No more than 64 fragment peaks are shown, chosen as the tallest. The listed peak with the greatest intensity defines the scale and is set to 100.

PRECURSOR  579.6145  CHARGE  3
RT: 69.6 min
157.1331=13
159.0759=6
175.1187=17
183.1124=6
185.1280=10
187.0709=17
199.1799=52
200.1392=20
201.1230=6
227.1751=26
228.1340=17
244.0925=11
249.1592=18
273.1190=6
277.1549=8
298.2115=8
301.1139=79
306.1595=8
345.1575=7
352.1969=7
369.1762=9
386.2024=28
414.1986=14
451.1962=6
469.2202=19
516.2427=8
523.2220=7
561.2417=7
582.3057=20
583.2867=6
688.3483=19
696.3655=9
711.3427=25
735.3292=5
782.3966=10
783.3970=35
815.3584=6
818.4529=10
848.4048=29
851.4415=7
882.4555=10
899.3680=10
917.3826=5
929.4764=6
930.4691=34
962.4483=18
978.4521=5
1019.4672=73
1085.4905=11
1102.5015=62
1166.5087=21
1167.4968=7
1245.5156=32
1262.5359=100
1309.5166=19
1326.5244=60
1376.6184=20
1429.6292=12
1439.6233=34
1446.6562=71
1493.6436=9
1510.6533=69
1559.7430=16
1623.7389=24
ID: ILALC(+57.02)M(+15.99)GNHELYMR
Estimated confidence: 65%
Competing matches: ILAIC(+57.02)M(+15.99)GNHELYMR, probability 30%
The sequence fits with Ile and with Leu.
Observed mass: 1735.822 Da
Peak identities for the first candidate: 175.1187 = y1+, 199.1799 = a2+, 227.1751 = b2+, 298.2115 = b3+, 306.1595 = y2+, 345.1575 = internal ALC(+57.02), 469.2202 = y3+, 582.3057 = y4+, 711.3427 = y5+, 848.4048 = y6+, 962.4483 = y7+, 1019.4672 = y8+, 1102.5015 = y9-CH4SO+, 1166.5087 = y9+, 1262.5359 = y10-CH4SO+, 1309.5166 = y10-NH3+, 1326.5244 = y10+, 1439.6233 = y11+, 1446.6562 = y12-CH4SO+, 1493.6436 = y12-NH3+, 1510.6533 = y12+, 1559.7430 = y13-CH4SO+, 1623.7389 = y13+

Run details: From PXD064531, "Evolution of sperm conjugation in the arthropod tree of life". Recorded for this sample: organism: Cuerna striata; material: spermatostyles (pooled from several males); extract: SDS-PAGE gel slice, in-gel tryptic digest; fraction: gel slice 2. Protease: trypsin. Instrument = Orbitrap Fusion Lumos.